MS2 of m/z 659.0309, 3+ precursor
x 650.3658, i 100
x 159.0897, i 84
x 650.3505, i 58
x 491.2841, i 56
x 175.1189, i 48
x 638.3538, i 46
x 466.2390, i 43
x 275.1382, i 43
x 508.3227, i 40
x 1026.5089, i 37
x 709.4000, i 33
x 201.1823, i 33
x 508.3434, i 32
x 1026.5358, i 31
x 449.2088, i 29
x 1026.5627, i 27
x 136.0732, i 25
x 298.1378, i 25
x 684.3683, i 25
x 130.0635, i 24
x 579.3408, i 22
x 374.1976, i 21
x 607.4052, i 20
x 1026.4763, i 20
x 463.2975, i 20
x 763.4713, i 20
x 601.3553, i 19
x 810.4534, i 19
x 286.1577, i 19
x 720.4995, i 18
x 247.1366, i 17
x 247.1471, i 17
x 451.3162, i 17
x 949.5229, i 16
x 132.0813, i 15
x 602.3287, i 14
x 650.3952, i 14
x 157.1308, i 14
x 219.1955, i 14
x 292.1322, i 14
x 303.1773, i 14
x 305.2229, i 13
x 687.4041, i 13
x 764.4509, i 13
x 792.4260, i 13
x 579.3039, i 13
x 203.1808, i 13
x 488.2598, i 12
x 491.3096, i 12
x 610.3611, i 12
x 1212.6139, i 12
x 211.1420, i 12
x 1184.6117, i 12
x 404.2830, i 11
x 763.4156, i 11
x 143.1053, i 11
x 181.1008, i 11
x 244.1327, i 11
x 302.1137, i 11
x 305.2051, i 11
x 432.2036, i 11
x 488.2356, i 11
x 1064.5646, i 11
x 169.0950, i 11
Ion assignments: Y immonium = 136.0732; W immonium = 159.0897; y1 = 175.1189; internal-DW = 302.1137; y2 = 303.1773; y3-NH3 = 449.2088; a1 = 463.2975; y3 = 466.2390; b1 = 491.2841; a2 = 610.3611; b2 = 638.3538; y5 = 650.3658; b3 = 709.4000; b4-H2O = 792.4260; b4 = 810.4534; y7 = 949.5229; b6 = 1026.5089; y8 = 1064.5646; b7 = 1212.6139
Peptide candidates:
- (itraq8)-WFATTDWIAIYQR: 90%
PTMs: an iTRAQ 8-plex tag on the N-terminus
Molecular formula: C88[13C]7H135N22[15N]O23
Calculated monoisotopic mass: 1974.0306 Da
Mass error: +20.3 ppm
Cleavages seen: 11 of 12
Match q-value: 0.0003
Order taken from the database: A9-I10

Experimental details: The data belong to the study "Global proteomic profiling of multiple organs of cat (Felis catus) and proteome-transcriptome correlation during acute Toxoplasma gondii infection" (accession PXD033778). Organism: Felis catus. Recorded for this sample: time: 7 days post-infection. Proteins were proteolysed with trypsin. Tandem mass spectra were obtained on TripleTOF 5600.